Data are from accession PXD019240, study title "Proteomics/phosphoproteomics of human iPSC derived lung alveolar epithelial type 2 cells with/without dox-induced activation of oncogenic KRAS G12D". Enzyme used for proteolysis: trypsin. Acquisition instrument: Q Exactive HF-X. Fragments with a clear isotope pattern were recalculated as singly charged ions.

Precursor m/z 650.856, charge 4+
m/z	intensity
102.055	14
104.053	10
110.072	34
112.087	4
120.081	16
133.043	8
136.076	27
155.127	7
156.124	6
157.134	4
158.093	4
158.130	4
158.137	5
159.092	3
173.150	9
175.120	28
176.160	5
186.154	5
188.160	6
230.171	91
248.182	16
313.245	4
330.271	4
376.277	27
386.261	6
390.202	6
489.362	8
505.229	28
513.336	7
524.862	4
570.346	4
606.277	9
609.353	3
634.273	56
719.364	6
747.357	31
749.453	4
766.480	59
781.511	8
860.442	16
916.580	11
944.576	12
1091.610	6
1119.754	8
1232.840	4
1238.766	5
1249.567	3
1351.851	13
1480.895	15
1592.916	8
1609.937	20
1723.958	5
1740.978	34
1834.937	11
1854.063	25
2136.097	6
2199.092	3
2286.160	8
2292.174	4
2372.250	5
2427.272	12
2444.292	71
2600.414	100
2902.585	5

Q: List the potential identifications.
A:
* [TMT6plex]-C[Carbamidomethyl]DEILMEEIK[TMT6plex]DYK[TMT6plex]AR | 99%

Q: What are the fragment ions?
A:
102.06  E immonium
104.05  M immonium
112.09  R-NH3 immonium
133.04  C(cam) immonium
136.08  Y immonium
158.09  y1-NH3
175.12  y1
230.17  whole tag
390.20  b1
505.23  b2
606.28  a3
634.27  b3
719.36  a4
747.36  b4
749.45  y4-NH3
766.48  y4
860.44  b5
1238.77  y6
1249.57  b8
1351.85  y7
1480.90  y8
1592.92  y9-NH3
1609.94  y9
1723.96  y10-NH3
1740.98  y10
1834.94  b11
1854.06  y11
2600.41  p

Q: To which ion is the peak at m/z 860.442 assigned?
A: mz=860.442; ion=b5; description=the first 5 residues (CDEIL), charge 1+

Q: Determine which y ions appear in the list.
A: y1, y4, y6, y7, y8, y9, y10 and y11.

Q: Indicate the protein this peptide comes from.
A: E3 ubiquitin-protein ligase BRE1A (RNF20, Q5VTR2), residues 905 to 919.